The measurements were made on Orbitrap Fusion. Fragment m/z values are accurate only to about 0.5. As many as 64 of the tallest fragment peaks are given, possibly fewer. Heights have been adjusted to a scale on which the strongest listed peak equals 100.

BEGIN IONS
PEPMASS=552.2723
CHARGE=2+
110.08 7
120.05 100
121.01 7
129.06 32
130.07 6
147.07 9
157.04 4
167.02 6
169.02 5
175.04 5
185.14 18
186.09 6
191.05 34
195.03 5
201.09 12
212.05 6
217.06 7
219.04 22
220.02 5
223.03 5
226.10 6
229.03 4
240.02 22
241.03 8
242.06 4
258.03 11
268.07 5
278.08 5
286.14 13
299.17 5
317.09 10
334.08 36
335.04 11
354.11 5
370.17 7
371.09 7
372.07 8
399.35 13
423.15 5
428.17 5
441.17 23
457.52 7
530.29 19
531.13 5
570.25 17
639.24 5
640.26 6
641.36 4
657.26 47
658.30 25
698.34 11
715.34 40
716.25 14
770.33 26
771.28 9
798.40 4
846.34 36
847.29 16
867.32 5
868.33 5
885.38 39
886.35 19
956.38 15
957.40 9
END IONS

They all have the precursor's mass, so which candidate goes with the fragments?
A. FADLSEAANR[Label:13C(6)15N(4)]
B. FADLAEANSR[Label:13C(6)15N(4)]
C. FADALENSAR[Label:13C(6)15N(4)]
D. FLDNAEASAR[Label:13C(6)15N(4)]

A, sequence FADLSEAANR[Label:13C(6)15N(4)]. Number of matched b and y ions: 12 for A, 8 for B, 7 for C and 2 for D.

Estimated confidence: confident, 99%
Matched peaks:
- 167.02: y1-H2O
- 185.14: y1
- 191.05: a2
- 201.09: b2-H2O
- 219.04: b2
- 286.14: y5++
- 299.17: y2
- 317.09: b3-NH3
- 334.08: b3
- 370.17: y3
- 423.15: y4-H2O
- 441.17: y4
- 570.25: y5
- 639.24: y6-H2O
- 640.26: y6-NH3
- 657.26: y6
- 658.30: y6 M+1
- 770.33: y7
- 771.28: y7 M+1
- 867.32: y8-H2O
- 885.38: y8
- 886.35: y8 M+1
- 956.38: y9
- 957.40: y9 M+1